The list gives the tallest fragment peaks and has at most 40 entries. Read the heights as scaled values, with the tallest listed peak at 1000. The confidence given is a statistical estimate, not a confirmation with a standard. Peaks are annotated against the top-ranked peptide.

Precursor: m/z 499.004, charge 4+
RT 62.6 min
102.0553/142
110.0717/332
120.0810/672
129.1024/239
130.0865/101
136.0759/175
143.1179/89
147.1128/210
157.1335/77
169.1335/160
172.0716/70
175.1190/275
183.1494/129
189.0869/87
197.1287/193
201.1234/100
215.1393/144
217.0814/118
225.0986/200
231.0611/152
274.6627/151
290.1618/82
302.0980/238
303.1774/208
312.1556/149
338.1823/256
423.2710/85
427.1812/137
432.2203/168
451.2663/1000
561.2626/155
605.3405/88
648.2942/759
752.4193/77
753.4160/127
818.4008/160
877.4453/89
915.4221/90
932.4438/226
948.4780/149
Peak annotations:
mz,ion
175.1190,y1
303.1774,y2
432.2203,y3
561.2626,y4
648.2942,y5
818.4008,y7
932.4438,y8
225.0986,b2
338.1823,b3
451.2663,b4
274.6627,b5++
877.4453,b8
948.4780,b9
915.4221,y8-NH3
423.2710,a4
169.1335,PV-CO internal
172.0716,NG internal
189.0869,SE-CO internal
197.1287,PV internal
201.1234,SL internal
217.0814,SE internal
231.0611,DD internal
302.0980,DDA internal
312.1556,PVD internal
427.1812,PVDD internal
102.0553,imm(E)
110.0717,imm(H)
Peptide candidates:
- HSLLPVDDAINGLSEEQR	0.99
PTMs: none
Chemical formula: C84H137N25O31
Calculated mass: 1991.9912 Da
Source protein: Isovaleryl-CoA dehydrogenase, mitochondrial (IVD, P26440)
Residues: 33-50

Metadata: The biological material was derived from Homo sapiens. Sample conditions: material: liver tissue; method: LC-MS/MS, Q Exactive HF. Peptides were fragmented with HCD.